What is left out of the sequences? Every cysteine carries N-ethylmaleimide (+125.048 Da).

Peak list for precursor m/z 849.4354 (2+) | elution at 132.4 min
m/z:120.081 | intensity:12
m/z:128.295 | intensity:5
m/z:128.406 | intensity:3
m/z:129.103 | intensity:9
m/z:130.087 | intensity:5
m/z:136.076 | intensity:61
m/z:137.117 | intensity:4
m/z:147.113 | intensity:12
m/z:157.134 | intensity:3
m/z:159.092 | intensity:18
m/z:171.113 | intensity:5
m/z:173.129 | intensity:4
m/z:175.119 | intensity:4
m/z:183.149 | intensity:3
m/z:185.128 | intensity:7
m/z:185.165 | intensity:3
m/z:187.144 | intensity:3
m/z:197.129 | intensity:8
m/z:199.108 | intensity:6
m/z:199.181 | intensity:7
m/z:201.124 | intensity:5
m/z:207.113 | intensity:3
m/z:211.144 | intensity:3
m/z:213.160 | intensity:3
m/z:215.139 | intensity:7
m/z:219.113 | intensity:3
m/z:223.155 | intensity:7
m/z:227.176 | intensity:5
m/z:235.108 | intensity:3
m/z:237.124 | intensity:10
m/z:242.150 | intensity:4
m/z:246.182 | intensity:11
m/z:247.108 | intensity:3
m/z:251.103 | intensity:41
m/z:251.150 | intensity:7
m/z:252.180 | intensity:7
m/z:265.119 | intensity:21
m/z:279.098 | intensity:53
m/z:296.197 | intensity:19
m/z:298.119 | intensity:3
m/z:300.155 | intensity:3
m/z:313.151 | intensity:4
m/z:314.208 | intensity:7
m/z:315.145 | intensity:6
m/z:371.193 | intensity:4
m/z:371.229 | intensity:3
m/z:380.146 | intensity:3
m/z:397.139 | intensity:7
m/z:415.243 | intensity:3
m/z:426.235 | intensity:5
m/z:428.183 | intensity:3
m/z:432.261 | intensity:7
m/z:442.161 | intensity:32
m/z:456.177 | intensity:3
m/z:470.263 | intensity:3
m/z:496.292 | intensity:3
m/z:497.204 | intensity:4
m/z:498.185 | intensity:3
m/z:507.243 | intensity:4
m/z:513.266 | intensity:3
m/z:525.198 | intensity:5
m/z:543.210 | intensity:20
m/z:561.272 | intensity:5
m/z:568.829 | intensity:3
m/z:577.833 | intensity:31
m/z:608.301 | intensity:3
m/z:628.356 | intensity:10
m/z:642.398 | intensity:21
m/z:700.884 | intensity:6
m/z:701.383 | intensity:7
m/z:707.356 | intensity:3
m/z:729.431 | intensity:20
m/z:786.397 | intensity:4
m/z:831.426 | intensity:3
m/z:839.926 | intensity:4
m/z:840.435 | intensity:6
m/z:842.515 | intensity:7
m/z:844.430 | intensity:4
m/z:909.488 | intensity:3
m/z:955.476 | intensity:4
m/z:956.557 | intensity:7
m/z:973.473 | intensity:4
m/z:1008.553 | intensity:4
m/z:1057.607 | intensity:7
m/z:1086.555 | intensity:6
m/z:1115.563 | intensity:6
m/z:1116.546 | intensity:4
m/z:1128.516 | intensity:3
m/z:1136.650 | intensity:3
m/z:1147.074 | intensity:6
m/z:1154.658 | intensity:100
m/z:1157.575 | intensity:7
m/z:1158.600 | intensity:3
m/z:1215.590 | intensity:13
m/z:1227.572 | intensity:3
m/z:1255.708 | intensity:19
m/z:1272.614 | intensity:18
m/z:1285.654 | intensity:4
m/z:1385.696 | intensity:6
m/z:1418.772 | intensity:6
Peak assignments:
147.113: y1 +K
246.182: y2 +V
432.261: y3 +W
642.398: y5 +PL
729.431: y6 +S
842.515: y7 +L
956.557: y8 +N
1057.607: y9 +T
1154.658: y10 +P
577.833: y10^2
1255.708: y11 +T
628.356: y11^2
1418.772: y12 +Y
279.098: b2 +DY
442.161: b3 +Y
543.210: b4 +T
129.103: y1-H2O
130.087: y1-NH3
1136.650: y10-H2O
568.829: y10-H2O^2
700.884: y12-H2O^2
525.198: b4-H2O
251.103: a2
839.926: precursor-H2O^2
171.113: internal TP-CO
173.129: internal LS-CO
183.149: internal PL-CO
199.108: internal TP
201.124: internal LS
211.144: internal PL
237.124: internal YT-CO
247.108: internal YT-H2O
265.119: internal YT
300.155: internal TPT
313.151: internal PTN
426.235: internal PTNL
428.183: internal YYT
496.292: internal PLWV
513.266: internal PTNLS
136.076: immonium Y
159.092: immonium W
701.383: y12-H2O^2+i
840.435: precursor-H2O^2+i
Plausible peptides:
1. DYYTPTNLSPLWVK at M+1 | fairly high
Mods: none | Molecular formula: C81H117N17O23 | Share of listed intensity explained: 67% | Neutral mass: 1696.856 Da (M+1 peak) | Residues whose order the peaks leave open: D1-Y2, P10-L11

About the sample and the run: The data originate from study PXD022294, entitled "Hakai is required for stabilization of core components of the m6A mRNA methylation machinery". The biological material was derived from Drosophila melanogaster. Digested with trypsin. Instrument = Q Exactive Plus; fragmentation = HCD.